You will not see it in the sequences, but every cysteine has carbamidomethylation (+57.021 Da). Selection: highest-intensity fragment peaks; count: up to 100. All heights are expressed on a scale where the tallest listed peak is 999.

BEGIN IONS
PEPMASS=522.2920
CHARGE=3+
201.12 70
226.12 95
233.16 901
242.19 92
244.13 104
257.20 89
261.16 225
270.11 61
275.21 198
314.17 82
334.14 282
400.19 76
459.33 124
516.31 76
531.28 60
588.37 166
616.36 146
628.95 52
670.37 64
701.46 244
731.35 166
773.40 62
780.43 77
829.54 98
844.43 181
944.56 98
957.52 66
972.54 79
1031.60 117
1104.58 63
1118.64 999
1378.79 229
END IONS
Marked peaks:
275.21	y2 +KK
459.33	y4 +AL
588.37	y5 +E
701.46	y6 +L
829.54	y7 +K
1031.60	y9 +SD
516.31	y9++
1118.64	y10 +S
616.36	y11++ +I
1378.79	y12 +F
334.14	b3 +GEF
257.20	y2-H2O
201.12	internal IS
233.16	internal FI-CO
242.19	internal KL
244.13	internal DK
261.16	internal FI
314.17	internal LEA
Peptide call: GEFISSDKLEALKK
Estimated probability: 99%
Runners-up: nothing close
PTMs: none
Chemical formula: C70H117N17O23
Monoisotopic mass: 1563.8508 Da
Precursor mass error: +2.1 ppm
Intensity explained: 78%
Source protein: C-phycocyanin subunit beta (cpcB, P03944)
Observed mass: 1563.854 Da
Order taken from the database: G1-E2, S6-D7, A11-L12

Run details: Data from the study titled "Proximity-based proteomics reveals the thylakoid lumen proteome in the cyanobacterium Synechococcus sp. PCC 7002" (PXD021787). Organisms in this study: Synechococcus sp. and Picosynechococcus sp. PCC 7002. Recorded for this sample: strain: PCC 7002; material: cells; medium: A+ medium, 37 °C, continuous light; treatment: biotin-phenol 2.5 mM 30 min then H2O2 10 mM 1 min (APEX2 labelling); extract: streptavidin enrichment of biotinylated proteins, on-bead trypsin digest. The peptides result from digestion with trypsin. MS instrument: Q Exactive HF-X. Fragments with a clear isotope pattern were recalculated as singly charged ions.